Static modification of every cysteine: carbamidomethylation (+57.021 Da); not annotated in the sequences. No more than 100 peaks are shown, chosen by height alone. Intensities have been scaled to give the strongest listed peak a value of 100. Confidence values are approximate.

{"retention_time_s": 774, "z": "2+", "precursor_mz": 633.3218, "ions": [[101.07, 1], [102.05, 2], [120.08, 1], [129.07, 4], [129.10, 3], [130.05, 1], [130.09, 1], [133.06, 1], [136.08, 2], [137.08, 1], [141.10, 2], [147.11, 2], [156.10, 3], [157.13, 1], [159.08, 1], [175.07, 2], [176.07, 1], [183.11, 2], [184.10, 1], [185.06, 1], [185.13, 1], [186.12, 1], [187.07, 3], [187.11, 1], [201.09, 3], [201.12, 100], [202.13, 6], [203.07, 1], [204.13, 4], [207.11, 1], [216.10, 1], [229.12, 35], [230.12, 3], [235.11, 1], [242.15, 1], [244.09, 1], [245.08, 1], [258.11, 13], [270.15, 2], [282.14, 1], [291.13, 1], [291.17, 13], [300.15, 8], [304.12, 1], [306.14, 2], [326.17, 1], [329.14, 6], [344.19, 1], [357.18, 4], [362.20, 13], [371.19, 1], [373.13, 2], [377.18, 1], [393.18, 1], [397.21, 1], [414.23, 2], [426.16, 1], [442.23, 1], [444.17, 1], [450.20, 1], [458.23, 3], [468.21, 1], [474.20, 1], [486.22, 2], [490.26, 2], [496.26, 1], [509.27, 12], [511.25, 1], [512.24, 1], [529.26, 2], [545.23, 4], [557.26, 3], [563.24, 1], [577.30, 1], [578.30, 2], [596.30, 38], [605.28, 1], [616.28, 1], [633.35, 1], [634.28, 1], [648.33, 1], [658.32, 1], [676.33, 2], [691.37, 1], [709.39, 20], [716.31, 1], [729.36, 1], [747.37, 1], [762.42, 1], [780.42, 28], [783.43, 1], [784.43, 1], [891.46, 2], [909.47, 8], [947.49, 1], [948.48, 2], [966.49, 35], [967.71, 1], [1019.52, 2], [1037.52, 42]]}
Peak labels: {"147.11": "y1 +K", "204.13": "y2 +G", "291.17": "y3 +S", "362.20": "y4 +A", "509.27": "y5 +F", "596.30": "y6 +S", "709.39": "y7 +I", "780.42": "y8 +A", "909.47": "y9 +E", "966.49": "y10 +G", "1037.52": "y11 +A", "229.12": "b2 +DI", "300.15": "b3 +A", "357.18": "b4 +G", "486.22": "b5 +E", "557.26": "b6 +A", "129.10": "y1-H2O", "130.09": "y1-NH3", "186.12": "y2-H2O", "187.11": "y2-NH3", "344.19": "y4-H2O", "578.30": "y6-H2O", "762.42": "y8-H2O", "891.46": "y9-H2O", "948.48": "y10-H2O", "1019.52": "y11-H2O", "282.14": "b3-H2O", "468.21": "b5-H2O", "201.12": "a2", "458.23": "a5", "529.26": "a6", "101.07": "AG-CO internal", "129.07": "AG internal", "157.13": "IA-CO internal", "159.08": "AS internal", "185.13": "IA internal", "187.07": "GE internal", "201.09": "EA internal", "207.11": "SF-CO internal", "216.10": "ASG internal", "235.11": "SF internal", "242.15": "IAG internal", "258.11": "AGE internal", "306.14": "SFA internal", "329.14": "AGEA internal", "371.19": "IAGE internal", "393.18": "SFAS internal", "102.05": "E immonium", "120.08": "F immonium", "202.13": "a2+i", "230.12": "b2+i"}
Best match: DIAGEAISFASGK (very high)
Mods: none | Elemental formula: C55H88N14O20 | Monoisotopic mass: 1264.6299 Da | Explained intensity: 88% | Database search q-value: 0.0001 | Observed mass: 1264.629 Da | Order not shown by the fragments: D1-I2

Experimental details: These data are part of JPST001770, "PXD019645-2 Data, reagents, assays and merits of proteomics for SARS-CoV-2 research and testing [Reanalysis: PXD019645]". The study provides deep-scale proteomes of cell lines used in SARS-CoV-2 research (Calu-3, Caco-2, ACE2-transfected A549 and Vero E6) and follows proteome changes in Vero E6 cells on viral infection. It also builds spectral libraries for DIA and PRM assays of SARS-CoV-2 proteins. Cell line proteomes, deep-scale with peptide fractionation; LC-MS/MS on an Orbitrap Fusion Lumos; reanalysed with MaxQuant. Enzyme used for proteolysis: trypsin. MS instrument: Orbitrap Fusion Lumos.